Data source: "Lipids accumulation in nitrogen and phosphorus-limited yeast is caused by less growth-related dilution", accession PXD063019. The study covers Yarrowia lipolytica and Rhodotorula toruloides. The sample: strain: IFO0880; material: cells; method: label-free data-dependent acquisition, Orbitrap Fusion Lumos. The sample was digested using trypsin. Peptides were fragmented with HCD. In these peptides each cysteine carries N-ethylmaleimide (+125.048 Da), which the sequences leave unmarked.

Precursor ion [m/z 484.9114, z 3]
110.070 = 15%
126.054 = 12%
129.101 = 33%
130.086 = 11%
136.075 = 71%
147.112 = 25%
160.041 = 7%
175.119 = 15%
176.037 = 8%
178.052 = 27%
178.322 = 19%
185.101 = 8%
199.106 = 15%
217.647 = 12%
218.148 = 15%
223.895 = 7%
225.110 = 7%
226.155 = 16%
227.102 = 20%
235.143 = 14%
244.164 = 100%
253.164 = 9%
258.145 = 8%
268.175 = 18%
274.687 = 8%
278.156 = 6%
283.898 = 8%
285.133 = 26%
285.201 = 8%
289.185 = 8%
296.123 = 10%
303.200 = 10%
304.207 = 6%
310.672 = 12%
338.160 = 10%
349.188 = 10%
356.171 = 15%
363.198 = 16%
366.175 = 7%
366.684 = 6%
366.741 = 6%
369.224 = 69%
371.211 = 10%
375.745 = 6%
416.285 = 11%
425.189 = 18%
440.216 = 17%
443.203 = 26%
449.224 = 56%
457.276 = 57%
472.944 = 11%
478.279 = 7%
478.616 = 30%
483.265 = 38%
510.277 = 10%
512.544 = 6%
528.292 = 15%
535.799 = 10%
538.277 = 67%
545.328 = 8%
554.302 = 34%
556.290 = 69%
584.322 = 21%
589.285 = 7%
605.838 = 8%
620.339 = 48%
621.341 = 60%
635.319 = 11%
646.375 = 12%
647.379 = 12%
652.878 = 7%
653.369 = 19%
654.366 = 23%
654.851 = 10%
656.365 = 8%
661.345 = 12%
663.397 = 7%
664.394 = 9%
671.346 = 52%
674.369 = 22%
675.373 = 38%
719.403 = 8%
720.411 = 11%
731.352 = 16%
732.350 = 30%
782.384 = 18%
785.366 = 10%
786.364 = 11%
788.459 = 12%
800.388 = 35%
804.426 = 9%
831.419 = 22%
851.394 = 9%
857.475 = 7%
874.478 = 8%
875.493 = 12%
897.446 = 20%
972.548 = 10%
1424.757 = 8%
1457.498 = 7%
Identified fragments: y1 at 175.119, y3 at 369.224, y4 at 483.265, y6 at 671.346, y7 at 800.388, y8 at 897.446, y8++ at 449.224, b2 at 285.133, b3 at 356.171, b4 at 443.203, b5 at 556.290, b7 at 782.384, y8-H2O++ at 440.216, b3-H2O at 338.160, b4-H2O at 425.189, b5-H2O at 538.277, a5 at 528.292, imm. H at 110.070
Candidates, best first: {"HFASIPESTNPPR": "99%"}
Mods: none
Formula: C64H97N19O20
Calculated monoisotopic mass: 1451.7157 Da
Cleavages seen: 9 of 12
Protein: Tetrapyrrole biosynthesis, uroporphyrinogen III synthase (AAT19DRAFT_10515, A0A2S9ZYZ0)
Taxon: Rhodotorula toruloides
Measured neutral mass: 1451.712 Da
Stretches of unproven order: H1-F2, S8-T9